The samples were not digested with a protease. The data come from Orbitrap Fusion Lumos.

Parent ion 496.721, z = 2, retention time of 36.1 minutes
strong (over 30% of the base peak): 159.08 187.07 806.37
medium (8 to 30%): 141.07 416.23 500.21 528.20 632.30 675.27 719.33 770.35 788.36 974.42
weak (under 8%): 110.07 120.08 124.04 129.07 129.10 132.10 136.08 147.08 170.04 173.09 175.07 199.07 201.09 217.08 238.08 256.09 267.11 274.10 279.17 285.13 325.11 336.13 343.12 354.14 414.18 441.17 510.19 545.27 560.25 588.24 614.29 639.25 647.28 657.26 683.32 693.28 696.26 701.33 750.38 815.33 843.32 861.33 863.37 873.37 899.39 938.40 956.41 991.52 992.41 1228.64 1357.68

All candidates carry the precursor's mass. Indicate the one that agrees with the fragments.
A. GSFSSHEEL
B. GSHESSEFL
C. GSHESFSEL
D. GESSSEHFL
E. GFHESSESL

D, GESSSEHFL. b and y ions matched: 3 for A, 3 for B, 2 for C, 10 for D and 3 for E.

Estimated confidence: 99%
Fragment annotation: {"132.10": "y1", "279.17": "y2", "416.23": "y3", "545.27": "y4", "632.30": "y5", "719.33": "y6", "806.37": "y7", "187.07": "b2", "274.10": "b3", "861.33": "b8", "614.29": "y5-H2O", "701.33": "y6-H2O", "788.36": "y7-H2O", "256.09": "b3-H2O", "343.12": "b4-H2O", "696.26": "b7-H2O", "843.32": "b8-H2O", "159.08": "a2", "147.08": "int(SS-CO)", "175.07": "int(SS)", "199.07": "int(ES-H2O)", "217.08": "int(ES)", "267.11": "int(EH)", "285.13": "int(HF)", "336.13": "int(SEH-H2O)", "354.14": "int(SEH)", "414.18": "int(EHF)", "441.17": "int(SSEH)", "110.07": "imm H", "120.08": "imm F"}